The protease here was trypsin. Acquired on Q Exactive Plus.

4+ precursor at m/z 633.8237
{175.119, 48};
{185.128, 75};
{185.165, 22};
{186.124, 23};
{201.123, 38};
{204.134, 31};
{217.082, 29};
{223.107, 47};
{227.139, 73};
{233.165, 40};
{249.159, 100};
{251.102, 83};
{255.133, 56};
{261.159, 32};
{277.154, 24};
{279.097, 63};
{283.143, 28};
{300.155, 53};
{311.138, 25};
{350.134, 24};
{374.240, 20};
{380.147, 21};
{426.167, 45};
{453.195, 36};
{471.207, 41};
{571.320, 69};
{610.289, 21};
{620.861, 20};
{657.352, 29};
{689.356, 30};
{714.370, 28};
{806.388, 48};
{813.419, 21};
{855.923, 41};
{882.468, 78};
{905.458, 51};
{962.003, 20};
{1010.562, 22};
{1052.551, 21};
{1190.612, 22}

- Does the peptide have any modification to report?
  None to report.

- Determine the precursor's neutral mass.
  Neutral mass = 4 × (m/z − 1.00728) = 2531.266 Da.

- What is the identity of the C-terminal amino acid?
  It is lysine (K).

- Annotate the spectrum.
  204.134  y2 +GK
374.240  y4 +GL
657.352  y7 +PGE
714.370  y8 +G
882.468  y10 +PA
1010.562  y11 +K
806.388  y16++
855.923  y17++ +V
905.458  y18++ +V
962.003  y19++ +I
185.128  b2 +LA
300.155  b3 +D
610.289  b5 +YF
186.124  y2-H2O
350.134  int. ADY
426.167  int. DYF

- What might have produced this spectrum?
  LADYFIVVGYDHEKPAGPGEGLGK, probability 0.99

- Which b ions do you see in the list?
  b2, b3 and b5.

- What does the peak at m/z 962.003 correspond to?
  That's y19++ at m/z 962.003, in other words the last 19 residues (IVVGYDHEKPAGPGEGLGK), charge 2+.

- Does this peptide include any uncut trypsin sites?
  No, none.